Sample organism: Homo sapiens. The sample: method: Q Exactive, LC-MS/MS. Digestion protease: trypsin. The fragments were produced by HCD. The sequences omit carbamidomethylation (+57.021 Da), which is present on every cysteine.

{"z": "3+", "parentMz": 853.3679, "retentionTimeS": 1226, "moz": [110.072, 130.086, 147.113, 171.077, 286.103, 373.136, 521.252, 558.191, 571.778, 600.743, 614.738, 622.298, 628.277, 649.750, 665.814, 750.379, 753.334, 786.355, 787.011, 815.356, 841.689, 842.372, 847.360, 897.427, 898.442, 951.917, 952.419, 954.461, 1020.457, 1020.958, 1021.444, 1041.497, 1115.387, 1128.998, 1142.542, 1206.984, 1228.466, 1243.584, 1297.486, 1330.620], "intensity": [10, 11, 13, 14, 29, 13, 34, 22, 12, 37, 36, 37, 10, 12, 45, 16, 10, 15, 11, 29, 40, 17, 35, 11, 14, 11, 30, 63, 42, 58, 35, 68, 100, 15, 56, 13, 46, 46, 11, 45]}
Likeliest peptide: DSTSQHDDDNISTTSGFSSRASDK
Assignment confidence: 0.90
Close rivals: none in contention
Modified residues: none | Calculated mass: 2557.0801 Da | Precursor error: +0.7 ppm | Matched intensity: 73% | Protein: Nuclear pore complex protein Nup153 (NUP153, P49790) | Measured neutral mass: 2557.082 Da
Peak labels: 147.11 (y1); 750.38 (y7); 954.46 (y9); 1041.50 (y10); 521.25 (y10²⁺); 1142.54 (y11); 571.78 (y11²⁺); 1243.58 (y12); 622.30 (y12²⁺); 1330.62 (y13); 665.81 (y13²⁺); 951.92 (y18²⁺); 1020.46 (y19²⁺); 1115.39 (b10); 558.19 (b10²⁺); 1228.47 (b11); 614.74 (b11²⁺); 130.09 (y1-NH3); 286.10 (b3-H2O); 373.14 (b4-H2O); 1297.49 (b12-H2O); 847.36 (prec-H2O³⁺); 110.07 (imm H); 1020.96 (y19²⁺+i)